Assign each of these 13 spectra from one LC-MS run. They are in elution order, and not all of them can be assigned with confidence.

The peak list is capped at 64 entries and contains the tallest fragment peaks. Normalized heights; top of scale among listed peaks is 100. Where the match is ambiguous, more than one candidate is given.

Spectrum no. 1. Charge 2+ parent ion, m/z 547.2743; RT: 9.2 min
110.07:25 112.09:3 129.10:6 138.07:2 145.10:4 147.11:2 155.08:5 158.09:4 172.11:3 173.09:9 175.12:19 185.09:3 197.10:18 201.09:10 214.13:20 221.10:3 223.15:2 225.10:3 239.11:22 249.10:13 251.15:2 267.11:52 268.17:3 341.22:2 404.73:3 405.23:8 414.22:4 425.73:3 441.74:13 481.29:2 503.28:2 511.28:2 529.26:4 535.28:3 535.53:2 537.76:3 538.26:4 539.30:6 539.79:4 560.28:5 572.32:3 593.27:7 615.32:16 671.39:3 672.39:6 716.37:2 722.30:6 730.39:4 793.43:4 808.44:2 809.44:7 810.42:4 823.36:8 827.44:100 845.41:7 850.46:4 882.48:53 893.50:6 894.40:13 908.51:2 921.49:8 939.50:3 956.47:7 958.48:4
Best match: HEPGLGGAAER (0.99)
Assigned peaks:
110.07 25 imm(H)
112.09 3 imm(R-NH3)
129.10 6 ?
138.07 2 ?
145.10 4 ?
147.11 2 ?
155.08 5 internal PG
158.09 4 y1-NH3
172.11 3 ?
173.09 9 internal AE-CO
175.12 19 y1
185.09 3 ?
197.10 18 ?
201.09 10 internal AE
214.13 20 ?
221.10 3 ?
223.15 2 ?
225.10 3 ?
239.11 22 a2
249.10 13 b2-H2O
251.15 2 ?
267.11 52 b2
268.17 3 internal PGL
341.22 2 ?
404.73 3 ?
405.23 8 ?
414.22 4 y9 2+
425.73 3 ?
441.74 13 ?
481.29 2 ?
503.28 2 ?
511.28 2 ?
529.26 4 ?
535.28 3 ?
535.53 2 ?
537.76 3 ?
538.26 4 parent-H2O 2+
539.30 6 ?
539.79 4 ?
560.28 5 y6
572.32 3 ?
593.27 7 ?
615.32 16 ?
671.39 3 ?
672.39 6 ?
716.37 2 ?
722.30 6 ?
730.39 4 y8
793.43 4 ?
808.44 2 ?
809.44 7 ?
810.42 4 y9-NH3
823.36 8 ?
827.44 100 y9
845.41 7 ?
850.46 4 ?
882.48 53 ?
893.50 6 ?
894.40 13 ?
908.51 2 ?
921.49 8 ?
939.50 3 ?
956.47 7 y10
958.48 4 ?

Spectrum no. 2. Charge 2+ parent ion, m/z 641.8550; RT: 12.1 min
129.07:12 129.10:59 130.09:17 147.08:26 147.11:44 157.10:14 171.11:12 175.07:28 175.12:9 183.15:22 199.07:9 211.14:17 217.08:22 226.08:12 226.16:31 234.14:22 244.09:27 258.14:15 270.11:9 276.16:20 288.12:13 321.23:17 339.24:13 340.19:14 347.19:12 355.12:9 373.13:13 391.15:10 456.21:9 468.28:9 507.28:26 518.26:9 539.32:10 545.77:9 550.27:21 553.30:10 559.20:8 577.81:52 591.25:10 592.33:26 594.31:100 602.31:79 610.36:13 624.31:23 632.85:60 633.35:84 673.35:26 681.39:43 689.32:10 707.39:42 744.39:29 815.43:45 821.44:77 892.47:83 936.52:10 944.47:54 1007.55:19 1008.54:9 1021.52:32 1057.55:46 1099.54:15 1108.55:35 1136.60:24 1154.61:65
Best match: KPLEAAAPGTAEK (0.99)
Assigned peaks:
129.07 12 ?
129.10 59 y1-H2O
130.09 17 y1-NH3
147.08 26 ?
147.11 44 y1
157.10 14 ?
171.11 12 ?
175.07 28 ?
175.12 9 ?
183.15 22 internal PL-CO
199.07 9 ?
211.14 17 internal PL
217.08 22 ?
226.08 12 ?
226.16 31 b2
234.14 22 ?
244.09 27 ?
258.14 15 y2-H2O
270.11 9 ?
276.16 20 y2
288.12 13 ?
321.23 17 b3-H2O
339.24 13 b3
340.19 14 internal PLE
347.19 12 y3
355.12 9 ?
373.13 13 ?
391.15 10 ?
456.21 9 internal PGTAE
468.28 9 b4
507.28 26 ?
518.26 9 ?
539.32 10 b5
545.77 9 ?
550.27 21 ?
553.30 10 internal PLEAAA
559.20 8 ?
577.81 52 y12 2+
591.25 10 ?
592.33 26 ?
594.31 100 ?
602.31 79 y6
610.36 13 b6
624.31 23 ?
632.85 60 parent-H2O 2+
633.35 84 parent-H2O 2+ M+1
673.35 26 y7
681.39 43 b7
689.32 10 ?
707.39 42 ?
744.39 29 y8
815.43 45 y9
821.44 77 ?
892.47 83 ?
936.52 10 b10
944.47 54 y10
1007.55 19 b11
1008.54 9 ?
1021.52 32 ?
1057.55 46 y11
1099.54 15 ?
1108.55 35 ?
1136.60 24 b12
1154.61 65 y12
Likely co-fragmented peptide: SSSEANISSSVSK (2+, m/z 641.81): b2 175.07, y2 234.14, b4 391.15, y5 507.28, y6 594.31, b7 689.32, y7 707.39, y8 821.44, y9 892.47, y10 1021.52, y11 1108.55

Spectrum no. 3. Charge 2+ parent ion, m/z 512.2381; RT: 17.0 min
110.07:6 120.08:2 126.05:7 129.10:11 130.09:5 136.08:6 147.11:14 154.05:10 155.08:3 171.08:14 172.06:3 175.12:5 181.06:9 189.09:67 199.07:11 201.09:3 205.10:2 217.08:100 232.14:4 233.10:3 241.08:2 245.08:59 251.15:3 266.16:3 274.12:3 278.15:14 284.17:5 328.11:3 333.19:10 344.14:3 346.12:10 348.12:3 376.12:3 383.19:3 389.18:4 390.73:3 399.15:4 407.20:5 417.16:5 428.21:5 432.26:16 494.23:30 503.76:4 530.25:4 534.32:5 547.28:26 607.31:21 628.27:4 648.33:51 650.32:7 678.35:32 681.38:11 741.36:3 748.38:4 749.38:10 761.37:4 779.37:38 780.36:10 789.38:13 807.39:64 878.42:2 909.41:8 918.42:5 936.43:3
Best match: SEEALSEMK (0.99)
Assigned peaks:
110.07 6 ?
120.08 2 ?
126.05 7 ?
129.10 11 y1-H2O
130.09 5 y1-NH3
136.08 6 ?
147.11 14 y1
154.05 10 ?
155.08 3 ?
171.08 14 ?
172.06 3 ?
175.12 5 ?
181.06 9 ?
189.09 67 a2
199.07 11 b2-H2O
201.09 3 internal EA
205.10 2 ?
217.08 100 b2
232.14 4 ?
233.10 3 ?
241.08 2 ?
245.08 59 ?
251.15 3 ?
266.16 3 ?
274.12 3 ?
278.15 14 y2
284.17 5 ?
328.11 3 b3-H2O
333.19 10 ?
344.14 3 ?
346.12 10 b3
348.12 3 internal SEM
376.12 3 ?
383.19 3 ?
389.18 4 y3-H2O
390.73 3 ?
399.15 4 b4-H2O
407.20 5 y3
417.16 5 b4
428.21 5 ?
432.26 16 ?
494.23 30 y4
503.76 4 ?
530.25 4 b5
534.32 5 ?
547.28 26 ?
607.31 21 y5
628.27 4 ?
648.33 51 ?
650.32 7 ?
678.35 32 y6
681.38 11 ?
741.36 3 ?
748.38 4 ?
749.38 10 ?
761.37 4 ?
779.37 38 ?
780.36 10 ?
789.38 13 y7-H2O
807.39 64 y7
878.42 2 ?
909.41 8 ?
918.42 5 y8-H2O
936.43 3 y8
Likely co-fragmented peptide: DEMTDVTGR (2+, m/z 512.22): y1 175.12, y2 232.14, b2 245.08, y3 333.19, b3 376.12, y4 432.26, y5 547.28, y6 648.33, y7 779.37

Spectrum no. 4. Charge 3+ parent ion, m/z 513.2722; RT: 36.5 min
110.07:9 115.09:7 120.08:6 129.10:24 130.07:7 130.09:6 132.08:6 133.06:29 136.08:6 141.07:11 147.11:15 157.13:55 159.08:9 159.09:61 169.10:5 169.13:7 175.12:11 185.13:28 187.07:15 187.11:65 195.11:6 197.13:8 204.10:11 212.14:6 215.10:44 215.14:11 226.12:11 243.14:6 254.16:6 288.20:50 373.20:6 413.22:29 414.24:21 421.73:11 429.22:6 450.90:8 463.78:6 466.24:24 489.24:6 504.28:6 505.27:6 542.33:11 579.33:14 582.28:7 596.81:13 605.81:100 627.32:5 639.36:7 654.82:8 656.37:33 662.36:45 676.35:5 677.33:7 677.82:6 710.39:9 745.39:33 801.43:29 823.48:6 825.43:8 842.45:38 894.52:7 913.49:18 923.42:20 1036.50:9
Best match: DVIPRPDPGTSDLR (0.90)
Assigned peaks:
110.07 9 ?
115.09 7 ?
120.08 6 ?
129.10 24 ?
130.07 7 ?
130.09 6 ?
132.08 6 ?
133.06 29 ?
136.08 6 ?
141.07 11 ?
147.11 15 ?
157.13 55 ?
159.08 9 ?
159.09 61 ?
169.10 5 ?
169.13 7 ?
175.12 11 y1
185.13 28 ?
187.07 15 ?
187.11 65 a2
195.11 6 ?
197.13 8 ?
204.10 11 ?
212.14 6 ?
215.10 44 b2
215.14 11 ?
226.12 11 ?
243.14 6 ?
254.16 6 ?
288.20 50 y2
373.20 6 ?
413.22 29 ?
414.24 21 ?
421.73 11 ?
429.22 6 ?
450.90 8 ?
463.78 6 ?
466.24 24 internal PRPD
489.24 6 ?
504.28 6 ?
505.27 6 ?
542.33 11 ?
579.33 14 ?
582.28 7 ?
596.81 13 y11-H2O 2+
605.81 100 y11 2+
627.32 5 ?
639.36 7 ?
654.82 8 ?
656.37 33 ?
662.36 45 y12 2+
676.35 5 ?
677.33 7 ?
677.82 6 ?
710.39 9 ?
745.39 33 y7
801.43 29 ?
823.48 6 ?
825.43 8 ?
842.45 38 ?
894.52 7 ?
913.49 18 ?
923.42 20 ?
1036.50 9 ?

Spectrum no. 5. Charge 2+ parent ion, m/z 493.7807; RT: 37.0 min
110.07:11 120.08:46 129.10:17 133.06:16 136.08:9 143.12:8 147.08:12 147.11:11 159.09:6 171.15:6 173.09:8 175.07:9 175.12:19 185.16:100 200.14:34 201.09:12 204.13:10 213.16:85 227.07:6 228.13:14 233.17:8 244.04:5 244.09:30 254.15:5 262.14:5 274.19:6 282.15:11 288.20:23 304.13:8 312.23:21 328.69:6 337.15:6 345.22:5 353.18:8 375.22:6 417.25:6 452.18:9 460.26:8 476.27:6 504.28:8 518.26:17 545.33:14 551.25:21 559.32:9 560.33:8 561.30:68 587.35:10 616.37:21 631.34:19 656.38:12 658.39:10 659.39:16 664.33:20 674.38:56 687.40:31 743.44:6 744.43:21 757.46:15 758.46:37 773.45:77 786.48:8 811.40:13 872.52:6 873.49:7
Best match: EAVAAGLLDK (0.90)
Assigned peaks:
110.07 11 ?
120.08 46 ?
129.10 17 y1-H2O
133.06 16 ?
136.08 9 ?
143.12 8 ?
147.08 12 ?
147.11 11 y1
159.09 6 ?
171.15 6 ?
173.09 8 a2
175.07 9 ?
175.12 19 ?
185.16 100 ?
200.14 34 ?
201.09 12 b2
204.13 10 ?
213.16 85 ?
227.07 6 ?
228.13 14 ?
233.17 8 ?
244.04 5 ?
244.09 30 ?
254.15 5 ?
262.14 5 y2
274.19 6 ?
282.15 11 b3-H2O
288.20 23 ?
304.13 8 ?
312.23 21 ?
328.69 6 ?
337.15 6 ?
345.22 5 ?
353.18 8 b4-H2O
375.22 6 y3
417.25 6 ?
452.18 9 ?
460.26 8 ?
476.27 6 ?
504.28 8 ?
518.26 17 ?
545.33 14 y5
551.25 21 ?
559.32 9 ?
560.33 8 ?
561.30 68 ?
587.35 10 ?
616.37 21 y6
631.34 19 ?
656.38 12 ?
658.39 10 ?
659.39 16 ?
664.33 20 ?
674.38 56 ?
687.40 31 y7
743.44 6 ?
744.43 21 ?
757.46 15 ?
758.46 37 ?
773.45 77 ?
786.48 8 y8
811.40 13 ?
872.52 6 ?
873.49 7 ?
Likely co-fragmented peptide: LVVLGSGGVGK (2+, m/z 493.30): y2 204.13, b2 213.16, b3 312.23, y5 417.25, y6 504.28, y7 561.30, y8 674.38, y9 773.45, y10 872.52

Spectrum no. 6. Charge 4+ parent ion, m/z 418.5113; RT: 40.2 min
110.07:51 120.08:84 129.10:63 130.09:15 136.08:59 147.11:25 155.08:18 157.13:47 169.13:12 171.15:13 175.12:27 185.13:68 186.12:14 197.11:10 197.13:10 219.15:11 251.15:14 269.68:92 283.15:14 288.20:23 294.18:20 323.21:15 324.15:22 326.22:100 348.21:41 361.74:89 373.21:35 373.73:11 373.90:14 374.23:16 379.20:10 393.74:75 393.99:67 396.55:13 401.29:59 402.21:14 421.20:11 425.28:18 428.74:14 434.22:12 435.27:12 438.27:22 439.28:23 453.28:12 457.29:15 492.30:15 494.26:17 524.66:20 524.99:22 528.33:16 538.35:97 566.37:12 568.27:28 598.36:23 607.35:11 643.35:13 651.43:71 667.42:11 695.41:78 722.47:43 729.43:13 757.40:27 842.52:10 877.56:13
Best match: VPGLGKPLTLPPKPEK (0.90)
Assigned peaks:
110.07 51 ?
120.08 84 ?
129.10 63 y1-H2O
130.09 15 y1-NH3
136.08 59 ?
147.11 25 y1
155.08 18 ?
157.13 47 ?
169.13 12 a2
171.15 13 ?
175.12 27 ?
185.13 68 ?
186.12 14 ?
197.11 10 ?
197.13 10 b2
219.15 11 ?
251.15 14 ?
269.68 92 ?
283.15 14 ?
288.20 23 ?
294.18 20 ?
323.21 15 ?
324.15 22 ?
326.22 100 ?
348.21 41 y6 2+
361.74 89 ?
373.21 35 y3
373.73 11 ?
373.90 14 y10 3+
374.23 16 y10 3+ M+1
379.20 10 ?
393.74 75 y15 4+
393.99 67 y15 4+ M+1
396.55 13 ?
401.29 59 ?
402.21 14 ?
421.20 11 ?
425.28 18 ?
428.74 14 ?
434.22 12 ?
435.27 12 ?
438.27 22 ?
439.28 23 ?
453.28 12 ?
457.29 15 ?
492.30 15 y14 3+
494.26 17 ?
524.66 20 y15 3+
524.99 22 y15 3+ M+1
528.33 16 ?
538.35 97 ?
566.37 12 ?
568.27 28 ?
598.36 23 y5
607.35 11 ?
643.35 13 ?
651.43 71 ?
667.42 11 ?
695.41 78 y6
722.47 43 ?
729.43 13 ?
757.40 27 ?
842.52 10 ?
877.56 13 ?

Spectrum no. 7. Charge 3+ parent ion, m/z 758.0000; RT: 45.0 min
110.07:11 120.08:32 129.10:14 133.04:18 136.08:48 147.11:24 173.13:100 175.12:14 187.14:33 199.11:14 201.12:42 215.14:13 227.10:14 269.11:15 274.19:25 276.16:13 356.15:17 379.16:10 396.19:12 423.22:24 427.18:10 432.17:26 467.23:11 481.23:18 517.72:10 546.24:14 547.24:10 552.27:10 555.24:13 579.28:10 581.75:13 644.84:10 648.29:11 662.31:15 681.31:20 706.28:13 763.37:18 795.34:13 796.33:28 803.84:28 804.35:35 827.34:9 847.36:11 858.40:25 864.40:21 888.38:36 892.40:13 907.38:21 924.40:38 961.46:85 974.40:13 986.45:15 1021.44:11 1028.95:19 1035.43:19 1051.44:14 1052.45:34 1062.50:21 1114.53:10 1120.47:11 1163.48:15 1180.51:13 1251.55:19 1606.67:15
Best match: SLSSGFSPEEAQQQDEEFEK (0.99)
Assigned peaks:
110.07 11 ?
120.08 32 imm(F)
129.10 14 y1-H2O
133.04 18 ?
136.08 48 ?
147.11 24 y1
173.13 100 a2
175.12 14 ?
187.14 33 ?
199.11 14 internal PE-CO
201.12 42 b2
215.14 13 ?
227.10 14 internal PE
269.11 15 ?
274.19 25 ?
276.16 13 y2
356.15 17 internal PEE
379.16 10 internal SSGF
396.19 12 ?
423.22 24 y3
427.18 10 internal PEEA
432.17 26 ?
467.23 11 ?
481.23 18 ?
517.72 10 y8-H2O 2+
546.24 14 ?
547.24 10 ?
552.27 10 y4
555.24 13 internal PEEAQ
579.28 10 b6
581.75 13 y9-H2O 2+
644.84 10 ?
648.29 11 b7-H2O
662.31 15 ?
681.31 20 y5
706.28 13 ?
763.37 18 b8
795.34 13 y13-NH3 2+
796.33 28 y6
803.84 28 y13 2+
804.35 35 y13 2+ M+1
827.34 9 ?
847.36 11 y14 2+
858.40 25 ?
864.40 21 ?
888.38 36 ?
892.40 13 b9
907.38 21 y7-NH3
924.40 38 y7
961.46 85 ?
974.40 13 ?
986.45 15 ?
1021.44 11 b10
1028.95 19 ?
1035.43 19 y8-NH3
1051.44 14 ?
1052.45 34 y8
1062.50 21 ?
1114.53 10 ?
1120.47 11 ?
1163.48 15 y9-NH3
1180.51 13 y9
1251.55 19 y10
1606.67 15 y13

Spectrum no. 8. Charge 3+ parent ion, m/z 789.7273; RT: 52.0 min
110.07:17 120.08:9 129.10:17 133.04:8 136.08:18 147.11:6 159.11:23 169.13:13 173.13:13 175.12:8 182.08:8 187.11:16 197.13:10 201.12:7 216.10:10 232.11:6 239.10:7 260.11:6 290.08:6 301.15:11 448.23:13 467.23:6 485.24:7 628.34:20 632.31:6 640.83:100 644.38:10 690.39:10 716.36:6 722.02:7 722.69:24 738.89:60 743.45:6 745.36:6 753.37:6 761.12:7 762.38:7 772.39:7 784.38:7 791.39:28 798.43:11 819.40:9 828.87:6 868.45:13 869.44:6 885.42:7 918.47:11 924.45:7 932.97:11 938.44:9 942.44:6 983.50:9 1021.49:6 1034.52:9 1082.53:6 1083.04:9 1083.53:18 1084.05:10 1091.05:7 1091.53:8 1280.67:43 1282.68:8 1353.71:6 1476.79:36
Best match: SVNTTEC(+57.02)VPVPSSEHVAEIVGR (0.90)
Assigned peaks:
110.07 17 imm(H)
120.08 9 ?
129.10 17 ?
133.04 8 imm(C(cam))
136.08 18 ?
147.11 6 ?
159.11 23 a2
169.13 13 internal VP-CO
173.13 13 ?
175.12 8 y1
182.08 8 ?
187.11 16 b2
197.13 10 internal VP
201.12 7 ?
216.10 10 internal NT
232.11 6 internal C(+57.02)V-CO
239.10 7 ?
260.11 6 internal C(+57.02)V
290.08 6 internal EC(+57.02)
301.15 11 b3
448.23 13 ?
467.23 6 ?
485.24 7 b5-H2O
628.34 20 ?
632.31 6 ?
640.83 100 y12 2+
644.38 10 y6
690.39 10 ?
716.36 6 ?
722.02 7 ?
722.69 24 ?
738.89 60 y14 2+
743.45 6 y7
745.36 6 ?
753.37 6 ?
761.12 7 ?
762.38 7 ?
772.39 7 ?
784.38 7 ?
791.39 28 ?
798.43 11 ?
819.40 9 ?
828.87 6 ?
868.45 13 y16 2+
869.44 6 ?
885.42 7 ?
918.47 11 ?
924.45 7 y17-NH3 2+
932.97 11 y17 2+
938.44 9 ?
942.44 6 ?
983.50 9 y18 2+
1021.49 6 ?
1034.52 9 ?
1082.53 6 y20-NH3 2+
1083.04 9 ?
1083.53 18 ?
1084.05 10 ?
1091.05 7 y20 2+
1091.53 8 ?
1280.67 43 y12
1282.68 8 ?
1353.71 6 ?
1476.79 36 y14

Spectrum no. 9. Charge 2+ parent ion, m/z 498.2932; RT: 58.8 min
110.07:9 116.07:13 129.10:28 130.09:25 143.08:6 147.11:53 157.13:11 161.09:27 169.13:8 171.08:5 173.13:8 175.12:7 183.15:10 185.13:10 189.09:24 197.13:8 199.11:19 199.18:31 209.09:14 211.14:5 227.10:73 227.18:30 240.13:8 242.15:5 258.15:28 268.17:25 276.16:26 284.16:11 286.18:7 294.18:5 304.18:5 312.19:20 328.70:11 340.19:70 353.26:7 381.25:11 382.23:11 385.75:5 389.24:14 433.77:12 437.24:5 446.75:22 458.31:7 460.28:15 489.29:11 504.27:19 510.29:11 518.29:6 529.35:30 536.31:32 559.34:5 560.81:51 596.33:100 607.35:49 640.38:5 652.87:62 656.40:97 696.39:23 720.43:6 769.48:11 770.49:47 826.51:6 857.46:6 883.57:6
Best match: TLKTYLEK (0.85)
Assigned peaks:
110.07 9 ?
116.07 13 ?
129.10 28 y1-H2O
130.09 25 y1-NH3
143.08 6 ?
147.11 53 y1
157.13 11 ?
161.09 27 ?
169.13 8 ?
171.08 5 ?
173.13 8 ?
175.12 7 ?
183.15 10 ?
185.13 10 ?
189.09 24 ?
197.13 8 b2-H2O
199.11 19 ?
199.18 31 ?
209.09 14 ?
211.14 5 ?
227.10 73 ?
227.18 30 ?
240.13 8 ?
242.15 5 ?
258.15 28 y2-H2O
268.17 25 ?
276.16 26 y2
284.16 11 ?
286.18 7 ?
294.18 5 ?
304.18 5 b5 2+
312.19 20 ?
328.70 11 ?
340.19 70 ?
353.26 7 ?
381.25 11 ?
382.23 11 ?
385.75 5 ?
389.24 14 y3
433.77 12 ?
437.24 5 ?
446.75 22 ?
458.31 7 ?
460.28 15 ?
489.29 11 parent-H2O 2+
504.27 19 ?
510.29 11 ?
518.29 6 ?
529.35 30 ?
536.31 32 ?
559.34 5 ?
560.81 51 ?
596.33 100 ?
607.35 49 b5
640.38 5 ?
652.87 62 ?
656.40 97 ?
696.39 23 ?
720.43 6 b6
769.48 11 ?
770.49 47 ?
826.51 6 ?
857.46 6 ?
883.57 6 ?

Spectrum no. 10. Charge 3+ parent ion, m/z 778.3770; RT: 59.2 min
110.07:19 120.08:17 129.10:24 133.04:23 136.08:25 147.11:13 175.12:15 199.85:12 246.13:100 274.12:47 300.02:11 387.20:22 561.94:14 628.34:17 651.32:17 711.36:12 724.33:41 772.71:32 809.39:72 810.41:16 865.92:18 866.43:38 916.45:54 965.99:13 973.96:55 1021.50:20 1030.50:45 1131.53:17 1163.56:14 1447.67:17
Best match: C(+57.02)LIDTLGIGC(+57.02)VSQHQGQQYR (0.90)
Assigned peaks:
110.07 19 imm(H)
120.08 17 ?
129.10 24 ?
133.04 23 a1
136.08 25 imm(Y)
147.11 13 ?
175.12 15 y1
199.85 12 ?
246.13 100 a2
274.12 47 b2
300.02 11 ?
387.20 22 b3
561.94 14 ?
628.34 17 ?
651.32 17 y5
711.36 12 ?
724.33 41 y12 2+
772.71 32 parent-NH3 3+
809.39 72 y14 2+
810.41 16 ?
865.92 18 y15 2+
866.43 38 ?
916.45 54 y7
965.99 13 ?
973.96 55 y17 2+
1021.50 20 y18-H2O 2+
1030.50 45 y18 2+
1131.53 17 y9
1163.56 14 ?
1447.67 17 y12

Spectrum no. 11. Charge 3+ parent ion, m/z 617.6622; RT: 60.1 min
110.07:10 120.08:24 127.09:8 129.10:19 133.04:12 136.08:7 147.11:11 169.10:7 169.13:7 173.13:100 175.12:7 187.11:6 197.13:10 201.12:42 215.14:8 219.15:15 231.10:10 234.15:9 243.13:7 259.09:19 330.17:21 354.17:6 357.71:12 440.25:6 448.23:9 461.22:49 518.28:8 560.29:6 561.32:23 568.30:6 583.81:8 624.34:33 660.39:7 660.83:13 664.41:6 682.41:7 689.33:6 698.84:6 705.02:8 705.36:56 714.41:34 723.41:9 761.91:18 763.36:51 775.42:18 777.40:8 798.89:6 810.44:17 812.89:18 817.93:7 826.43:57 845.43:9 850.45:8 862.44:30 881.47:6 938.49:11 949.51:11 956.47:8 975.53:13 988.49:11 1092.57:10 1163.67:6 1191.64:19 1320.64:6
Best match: LPVVSSVAC(+57.02)GASVGYAVSK (0.90)
Assigned peaks:
110.07 10 ?
120.08 24 ?
127.09 8 ?
129.10 19 y1-H2O
133.04 12 imm(C(cam))
136.08 7 imm(Y)
147.11 11 y1
169.10 7 ?
169.13 7 ?
173.13 100 ?
175.12 7 ?
187.11 6 ?
197.13 10 ?
201.12 42 ?
215.14 8 ?
219.15 15 ?
231.10 10 ?
234.15 9 y2
243.13 7 ?
259.09 19 ?
330.17 21 ?
354.17 6 ?
357.71 12 ?
440.25 6 ?
448.23 9 ?
461.22 49 ?
518.28 8 ?
560.29 6 ?
561.32 23 ?
568.30 6 ?
583.81 8 ?
624.34 33 y6
660.39 7 ?
660.83 13 ?
664.41 6 b7-H2O
682.41 7 b7
689.33 6 ?
698.84 6 ?
705.02 8 ?
705.36 56 ?
714.41 34 ?
723.41 9 y7
761.91 18 ?
763.36 51 ?
775.42 18 ?
777.40 8 ?
798.89 6 ?
810.44 17 y8
812.89 18 ?
817.93 7 ?
826.43 57 ?
845.43 9 ?
850.45 8 ?
862.44 30 ?
881.47 6 y9
938.49 11 y10
949.51 11 ?
956.47 8 ?
975.53 13 ?
988.49 11 ?
1092.57 10 ?
1163.67 6 ?
1191.64 19 ?
1320.64 6 ?

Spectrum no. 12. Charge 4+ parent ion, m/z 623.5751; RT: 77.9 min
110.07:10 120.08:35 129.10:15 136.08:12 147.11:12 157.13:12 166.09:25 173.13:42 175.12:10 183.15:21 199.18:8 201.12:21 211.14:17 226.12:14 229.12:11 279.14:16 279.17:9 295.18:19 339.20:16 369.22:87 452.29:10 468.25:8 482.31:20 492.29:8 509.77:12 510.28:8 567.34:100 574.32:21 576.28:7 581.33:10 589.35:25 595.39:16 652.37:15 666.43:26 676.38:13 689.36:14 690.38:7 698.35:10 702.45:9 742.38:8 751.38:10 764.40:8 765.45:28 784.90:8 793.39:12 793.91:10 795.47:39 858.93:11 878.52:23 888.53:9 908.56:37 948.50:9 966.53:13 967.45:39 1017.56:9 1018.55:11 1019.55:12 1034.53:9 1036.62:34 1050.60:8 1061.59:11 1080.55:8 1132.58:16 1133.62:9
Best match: SLVVHDNLLNLDHDMVSPAVFR (0.90)
Assigned peaks:
110.07 10 imm(H)
120.08 35 imm(F)
129.10 15 ?
136.08 12 ?
147.11 12 ?
157.13 12 ?
166.09 25 ?
173.13 42 a2
175.12 10 y1
183.15 21 ?
199.18 8 ?
201.12 21 b2
211.14 17 ?
226.12 14 ?
229.12 11 ?
279.14 16 ?
279.17 9 ?
295.18 19 y5 2+
339.20 16 ?
369.22 87 ?
452.29 10 ?
468.25 8 ?
482.31 20 ?
492.29 8 y4
509.77 12 ?
510.28 8 ?
567.34 100 ?
574.32 21 ?
576.28 7 ?
581.33 10 ?
589.35 25 y5
595.39 16 ?
652.37 15 ?
666.43 26 ?
676.38 13 y6
689.36 14 ?
690.38 7 ?
698.35 10 y18 3+
702.45 9 ?
742.38 8 ?
751.38 10 ?
764.40 8 y20 3+
765.45 28 ?
784.90 8 b14-NH3 2+
793.39 12 b14 2+
793.91 10 ?
795.47 39 ?
858.93 11 b15 2+
878.52 23 ?
888.53 9 ?
908.56 37 ?
948.50 9 ?
966.53 13 ?
967.45 39 ?
1017.56 9 ?
1018.55 11 ?
1019.55 12 ?
1034.53 9 ?
1036.62 34 ?
1050.60 8 ?
1061.59 11 ?
1080.55 8 ?
1132.58 16 ?
1133.62 9 ?

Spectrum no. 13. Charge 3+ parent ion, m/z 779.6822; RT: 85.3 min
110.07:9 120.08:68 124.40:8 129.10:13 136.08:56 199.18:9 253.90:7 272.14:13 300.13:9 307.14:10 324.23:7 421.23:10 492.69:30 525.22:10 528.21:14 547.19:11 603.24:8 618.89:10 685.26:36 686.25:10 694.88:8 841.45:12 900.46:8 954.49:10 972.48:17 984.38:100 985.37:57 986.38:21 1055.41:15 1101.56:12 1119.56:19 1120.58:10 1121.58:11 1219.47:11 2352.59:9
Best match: EEKPLLMMFYAPWC(+57.02)SM(+15.99)C(+57.02)K (0.45); or EEKPLLMMFYAPW(+15.99)C(+57.02)SMC(+57.02)K (0.40)
Assigned peaks for the first candidate:
110.07 9 ?
120.08 68 imm(F)
124.40 8 ?
129.10 13 y1-H2O
136.08 56 imm(Y)
199.18 9 ?
253.90 7 ?
272.14 13 ?
300.13 9 ?
307.14 10 y2
324.23 7 internal PLL
421.23 10 b7 2+
492.69 30 y7 2+
525.22 10 ?
528.21 14 y8 2+
547.19 11 ?
603.24 8 ?
618.89 10 ?
685.26 36 ?
686.25 10 ?
694.88 8 ?
841.45 12 b7
900.46 8 ?
954.49 10 b8-H2O
972.48 17 b8
984.38 100 y7
985.37 57 ?
986.38 21 ?
1055.41 15 y8
1101.56 12 b9-H2O
1119.56 19 b9
1120.58 10 ?
1121.58 11 ?
1219.47 11 ?
2352.59 9 ?

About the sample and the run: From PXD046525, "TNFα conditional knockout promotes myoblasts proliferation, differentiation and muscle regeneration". The sample was taken from Mus musculus. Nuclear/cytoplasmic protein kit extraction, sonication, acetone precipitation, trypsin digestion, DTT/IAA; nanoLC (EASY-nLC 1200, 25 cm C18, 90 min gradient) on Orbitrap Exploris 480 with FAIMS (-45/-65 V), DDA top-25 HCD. Sample conditions: material: primary myoblasts; genotype: floxed control (Tnf flox); time: 2 days differentiation; extract: nuclear protein fraction. Digested with trypsin. MS instrument: Orbitrap Exploris 480 | fragmentation: HCD.